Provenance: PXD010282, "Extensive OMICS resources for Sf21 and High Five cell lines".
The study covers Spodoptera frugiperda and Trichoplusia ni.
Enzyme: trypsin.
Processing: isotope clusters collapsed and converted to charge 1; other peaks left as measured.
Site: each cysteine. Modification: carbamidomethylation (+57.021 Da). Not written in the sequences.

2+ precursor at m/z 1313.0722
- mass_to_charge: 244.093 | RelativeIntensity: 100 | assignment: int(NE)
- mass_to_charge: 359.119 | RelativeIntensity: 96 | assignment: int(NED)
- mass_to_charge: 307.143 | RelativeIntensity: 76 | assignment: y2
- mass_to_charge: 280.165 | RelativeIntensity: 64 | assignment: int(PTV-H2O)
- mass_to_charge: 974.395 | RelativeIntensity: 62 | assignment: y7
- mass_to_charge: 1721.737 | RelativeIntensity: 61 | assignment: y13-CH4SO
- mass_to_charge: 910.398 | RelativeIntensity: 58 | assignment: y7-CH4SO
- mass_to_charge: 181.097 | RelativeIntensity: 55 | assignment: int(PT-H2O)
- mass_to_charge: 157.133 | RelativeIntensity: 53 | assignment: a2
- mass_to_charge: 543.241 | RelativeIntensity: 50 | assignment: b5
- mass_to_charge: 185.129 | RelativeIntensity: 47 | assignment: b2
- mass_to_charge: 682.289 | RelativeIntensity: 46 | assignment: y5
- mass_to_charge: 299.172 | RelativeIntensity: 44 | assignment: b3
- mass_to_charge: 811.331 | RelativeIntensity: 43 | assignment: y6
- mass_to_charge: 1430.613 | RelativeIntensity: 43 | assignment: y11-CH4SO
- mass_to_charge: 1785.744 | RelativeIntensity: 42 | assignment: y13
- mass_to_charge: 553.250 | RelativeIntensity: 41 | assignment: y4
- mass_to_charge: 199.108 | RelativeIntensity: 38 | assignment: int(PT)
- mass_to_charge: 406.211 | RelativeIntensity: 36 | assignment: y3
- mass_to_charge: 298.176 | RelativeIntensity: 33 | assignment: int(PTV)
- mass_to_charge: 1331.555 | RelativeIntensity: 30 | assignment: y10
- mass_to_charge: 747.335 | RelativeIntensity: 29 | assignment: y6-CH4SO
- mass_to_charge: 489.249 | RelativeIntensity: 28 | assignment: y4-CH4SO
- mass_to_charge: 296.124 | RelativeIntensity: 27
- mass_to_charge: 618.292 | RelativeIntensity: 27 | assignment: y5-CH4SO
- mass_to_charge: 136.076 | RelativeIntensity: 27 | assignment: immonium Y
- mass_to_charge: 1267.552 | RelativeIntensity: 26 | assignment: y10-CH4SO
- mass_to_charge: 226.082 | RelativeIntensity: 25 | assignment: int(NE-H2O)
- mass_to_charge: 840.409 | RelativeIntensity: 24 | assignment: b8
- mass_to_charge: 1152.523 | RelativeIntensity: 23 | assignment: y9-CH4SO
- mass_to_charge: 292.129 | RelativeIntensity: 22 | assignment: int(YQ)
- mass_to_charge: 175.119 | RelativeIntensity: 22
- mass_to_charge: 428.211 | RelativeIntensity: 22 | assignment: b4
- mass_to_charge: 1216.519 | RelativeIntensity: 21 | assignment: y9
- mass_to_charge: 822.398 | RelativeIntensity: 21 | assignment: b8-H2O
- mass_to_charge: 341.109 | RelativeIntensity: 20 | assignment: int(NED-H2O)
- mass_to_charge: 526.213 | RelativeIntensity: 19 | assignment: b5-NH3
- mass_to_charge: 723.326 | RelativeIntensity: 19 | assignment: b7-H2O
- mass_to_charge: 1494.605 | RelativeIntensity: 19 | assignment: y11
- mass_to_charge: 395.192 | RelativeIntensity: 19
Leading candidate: ALNEDPTVYQYDEIYEEM[Oxidation]VCK
Match confidence: 99%
Competing matches: n/a
Mods: oxidation on M18; Formula: C114H169N25O42S2; Precursor error: +0.0 ppm; Intensity explained: 96%; Bond coverage: 14 of 20; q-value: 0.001; Precursor neutral mass: 2624.130 Da